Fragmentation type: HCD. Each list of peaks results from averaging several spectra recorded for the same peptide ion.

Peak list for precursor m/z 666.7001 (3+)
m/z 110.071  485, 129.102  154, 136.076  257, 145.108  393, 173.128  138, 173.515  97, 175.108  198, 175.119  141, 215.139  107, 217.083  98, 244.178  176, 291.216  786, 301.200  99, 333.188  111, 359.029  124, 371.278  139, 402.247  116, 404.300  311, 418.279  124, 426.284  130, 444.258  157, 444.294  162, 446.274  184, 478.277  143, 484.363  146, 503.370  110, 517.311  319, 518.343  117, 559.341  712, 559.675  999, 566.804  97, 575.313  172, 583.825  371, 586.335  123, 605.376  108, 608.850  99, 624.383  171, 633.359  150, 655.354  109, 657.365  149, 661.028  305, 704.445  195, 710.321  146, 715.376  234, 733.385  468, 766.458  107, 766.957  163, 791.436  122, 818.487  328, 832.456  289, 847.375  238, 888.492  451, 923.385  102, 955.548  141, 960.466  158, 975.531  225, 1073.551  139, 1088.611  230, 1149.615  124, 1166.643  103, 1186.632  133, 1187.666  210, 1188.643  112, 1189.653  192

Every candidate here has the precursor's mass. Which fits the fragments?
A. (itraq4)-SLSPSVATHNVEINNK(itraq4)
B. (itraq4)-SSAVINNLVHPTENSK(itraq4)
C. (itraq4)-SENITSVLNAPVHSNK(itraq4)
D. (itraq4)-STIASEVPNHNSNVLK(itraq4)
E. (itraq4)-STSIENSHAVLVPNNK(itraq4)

(itraq4)-STIASEVPNHNSNVLK(itraq4), option D. How many b and y ions does each candidate match? 1 for A, 1 for B, 2 for C, 15 for D and 3 for E.

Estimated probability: 99%
Interpreted peaks: 291.216 = y1+, 404.300 = y2+, 503.370 = y3+, 704.445 = y5+, 818.487 = y6+, 955.548 = y7+, 478.277 = y7++, 1166.643 = y9+, 583.825 = y9++, 633.359 = y10++, 333.188 = b2+, 446.274 = b3+, 517.311 = b4+, 733.385 = b6+, 832.456 = b7+, 1149.615 = y9-NH3+, 575.313 = y9-NH3++, 586.335 = b5-H2O+, 715.376 = b6-H2O+, 418.279 = a3+, 661.028 = precursor-NH3+++, 215.139 = int. TI, 217.083 = int. SE, 110.071 = H immonium, 145.108 = whole tag